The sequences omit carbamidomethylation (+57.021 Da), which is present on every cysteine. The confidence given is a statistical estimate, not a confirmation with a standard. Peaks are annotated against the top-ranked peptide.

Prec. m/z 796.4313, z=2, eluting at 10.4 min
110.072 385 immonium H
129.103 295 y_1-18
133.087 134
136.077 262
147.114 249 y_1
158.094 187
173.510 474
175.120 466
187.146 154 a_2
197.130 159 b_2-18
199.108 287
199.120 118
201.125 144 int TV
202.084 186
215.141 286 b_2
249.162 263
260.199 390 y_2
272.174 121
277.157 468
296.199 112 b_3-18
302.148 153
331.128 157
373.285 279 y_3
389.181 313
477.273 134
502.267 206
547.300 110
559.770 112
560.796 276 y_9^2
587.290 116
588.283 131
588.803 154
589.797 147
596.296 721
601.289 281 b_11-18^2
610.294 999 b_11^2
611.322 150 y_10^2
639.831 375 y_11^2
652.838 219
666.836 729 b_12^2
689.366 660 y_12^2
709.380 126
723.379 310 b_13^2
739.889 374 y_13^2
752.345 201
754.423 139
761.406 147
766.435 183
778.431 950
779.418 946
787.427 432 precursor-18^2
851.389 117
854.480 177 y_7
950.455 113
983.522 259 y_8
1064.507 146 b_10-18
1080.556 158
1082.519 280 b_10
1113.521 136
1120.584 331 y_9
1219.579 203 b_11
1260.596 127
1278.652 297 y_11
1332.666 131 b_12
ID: ITVGTHEENTHLIK
Estimated confidence: 0.99
Also possible: none
Formula: C69H114N20O23
Matched intensity: 50%
Backbone bonds with an ion: 11 of 13
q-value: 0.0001
Species: Saccharomyces cerevisiae
Precursor neutral mass: 1590.848 Da
Order taken from the database: E8-T10

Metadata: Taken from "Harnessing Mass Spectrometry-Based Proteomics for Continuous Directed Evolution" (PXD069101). The origin of the sample is Saccharomyces cerevisiae. Experimental condition: method: nano C18 LC, Orbitrap Fusion DDA, label-free. Proteins were proteolysed with trypsin. Fragmentation technique: HCD.